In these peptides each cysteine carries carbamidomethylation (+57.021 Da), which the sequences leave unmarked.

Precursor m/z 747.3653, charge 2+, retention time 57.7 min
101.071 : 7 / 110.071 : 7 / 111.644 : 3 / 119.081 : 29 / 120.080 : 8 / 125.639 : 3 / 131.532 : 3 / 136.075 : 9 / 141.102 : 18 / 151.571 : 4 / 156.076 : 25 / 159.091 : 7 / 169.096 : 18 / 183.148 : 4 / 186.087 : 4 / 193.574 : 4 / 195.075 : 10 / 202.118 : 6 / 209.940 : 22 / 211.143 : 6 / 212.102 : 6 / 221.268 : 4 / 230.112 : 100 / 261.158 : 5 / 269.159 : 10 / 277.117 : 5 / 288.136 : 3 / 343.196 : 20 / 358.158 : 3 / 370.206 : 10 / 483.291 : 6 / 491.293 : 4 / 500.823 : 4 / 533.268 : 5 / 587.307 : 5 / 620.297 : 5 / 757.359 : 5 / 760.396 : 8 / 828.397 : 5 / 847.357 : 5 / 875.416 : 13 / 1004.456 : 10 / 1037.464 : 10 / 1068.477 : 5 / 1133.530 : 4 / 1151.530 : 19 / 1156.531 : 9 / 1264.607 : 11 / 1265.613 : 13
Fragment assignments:
  156.076 y1
  269.159 y2
  370.206 y3
  483.291 y4
  760.396 y7
  875.416 y8
  1004.456 y9
  1151.530 y10
  1264.607 y11
  230.112 b2
  343.196 b3
  1133.530 y10-H2O
  212.102 b2-H2O
  202.118 a2
  261.158 internal IF
  277.117 internal FE
  101.071 immonium Q
  110.071 immonium H
  120.080 immonium F
  136.075 immonium Y
  1265.613 y11 13C
Proposed peptide: TQIFEDGGYLTIH
Estimated confidence: 99%
Cleavages seen: 9 of 12
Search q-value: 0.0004
Neutral mass: 1492.716 Da
Termini: one end was not made by the enzyme
Order taken from the database: T1-Q2, G7-Y9

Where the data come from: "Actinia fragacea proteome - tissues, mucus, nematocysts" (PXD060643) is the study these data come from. Sample source (organism): Actinia fragacea. Sample conditions: extract: SDT buffer protein extract, trypsin digest. The protein sample was treated with trypsin for digestion. Mass spectrometer used: Q Exactive HF.